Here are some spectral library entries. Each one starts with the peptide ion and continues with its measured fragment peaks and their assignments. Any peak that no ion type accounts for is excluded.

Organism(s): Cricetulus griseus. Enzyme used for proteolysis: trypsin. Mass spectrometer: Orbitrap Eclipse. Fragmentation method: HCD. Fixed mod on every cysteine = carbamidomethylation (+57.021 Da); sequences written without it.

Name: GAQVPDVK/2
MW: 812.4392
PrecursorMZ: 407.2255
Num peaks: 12
101.071 999 a2
129.066 358 b2
129.102 947 y1-H2O
130.086 273 y1-NH3
147.113 481 y1
229.635 159 y4++
246.180 493 y2
257.124 323 b3
334.192 200 y6-H2O++
458.260 724 y4
557.328 300 y5
668.361 142 y6-NH3
Assignment confidence: 98%